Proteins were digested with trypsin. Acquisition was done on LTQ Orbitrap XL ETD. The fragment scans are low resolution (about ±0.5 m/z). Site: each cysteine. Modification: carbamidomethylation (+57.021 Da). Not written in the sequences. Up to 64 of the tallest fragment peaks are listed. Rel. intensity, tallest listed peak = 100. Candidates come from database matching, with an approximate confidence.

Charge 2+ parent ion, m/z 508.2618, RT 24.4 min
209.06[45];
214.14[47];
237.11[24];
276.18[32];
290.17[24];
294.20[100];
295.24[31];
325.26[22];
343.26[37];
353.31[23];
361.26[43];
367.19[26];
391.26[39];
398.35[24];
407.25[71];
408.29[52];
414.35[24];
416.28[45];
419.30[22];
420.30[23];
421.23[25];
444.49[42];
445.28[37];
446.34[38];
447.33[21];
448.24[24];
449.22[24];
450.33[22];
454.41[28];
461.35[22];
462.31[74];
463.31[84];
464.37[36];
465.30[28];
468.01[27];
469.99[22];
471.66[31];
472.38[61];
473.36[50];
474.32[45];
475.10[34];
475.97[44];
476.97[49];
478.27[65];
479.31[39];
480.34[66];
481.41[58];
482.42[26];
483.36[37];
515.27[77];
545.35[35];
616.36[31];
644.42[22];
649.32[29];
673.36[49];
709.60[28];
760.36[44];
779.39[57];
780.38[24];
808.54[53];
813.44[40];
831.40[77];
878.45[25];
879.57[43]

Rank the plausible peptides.
AIASGTPENR (prob. 99%)

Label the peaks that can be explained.
325.26 b(4)-H2O
343.26 b(4)
416.28 y(8)^2
515.27 y(4)
616.36 y(5)
673.36 y(6)
760.36 y(7)
831.40 y(8)

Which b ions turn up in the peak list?
b4.

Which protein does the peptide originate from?
ABC transporter (TCDM_01947, V5BXE1), residues 105 to 114.

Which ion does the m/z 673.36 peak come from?
The peak at m/z 673.36 is y(6): the last 6 residues (GTPENR), charge 1+.

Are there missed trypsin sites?
No.